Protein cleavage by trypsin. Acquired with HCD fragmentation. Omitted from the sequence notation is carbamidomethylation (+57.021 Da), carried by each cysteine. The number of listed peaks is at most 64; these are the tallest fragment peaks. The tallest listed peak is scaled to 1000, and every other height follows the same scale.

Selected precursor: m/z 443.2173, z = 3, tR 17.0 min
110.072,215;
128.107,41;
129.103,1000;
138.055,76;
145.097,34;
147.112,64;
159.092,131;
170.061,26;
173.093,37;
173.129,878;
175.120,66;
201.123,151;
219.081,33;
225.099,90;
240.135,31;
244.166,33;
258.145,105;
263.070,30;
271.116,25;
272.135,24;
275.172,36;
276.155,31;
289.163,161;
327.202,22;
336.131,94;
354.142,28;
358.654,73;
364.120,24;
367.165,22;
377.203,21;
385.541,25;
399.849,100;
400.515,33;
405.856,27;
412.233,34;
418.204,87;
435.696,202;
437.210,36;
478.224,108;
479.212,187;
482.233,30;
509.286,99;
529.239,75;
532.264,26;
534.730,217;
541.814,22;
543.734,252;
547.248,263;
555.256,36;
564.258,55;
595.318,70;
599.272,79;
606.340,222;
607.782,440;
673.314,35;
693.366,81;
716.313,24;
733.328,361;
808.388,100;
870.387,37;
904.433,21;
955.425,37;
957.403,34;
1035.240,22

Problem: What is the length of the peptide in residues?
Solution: It contains 10 residues.

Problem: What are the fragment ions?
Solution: 110.072 imm(H), 159.092 imm(W), 175.120 y1, 225.099 int SH, 240.135 int KE-H2O, 258.145 int KE, 272.135 y2-NH3, 289.163 y2, 336.131 int ESH-H2O, 354.142 int ESH, 358.654 y5-NH3++, 367.165 y5++, 418.204 y3, 435.696 y6++, 437.210 p-H2O+++, 479.212 y7++, 482.233 int KESH, 529.239 y4-H2O, 534.730 y8-H2O++, 543.734 y8++, 547.248 y4, 595.318 b5, 599.272 y9-NH3++, 607.782 y9++, 733.328 y5, 870.387 y6

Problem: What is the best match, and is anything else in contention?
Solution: LKESHWEENR
Reliability: 0.99
Close rivals: none found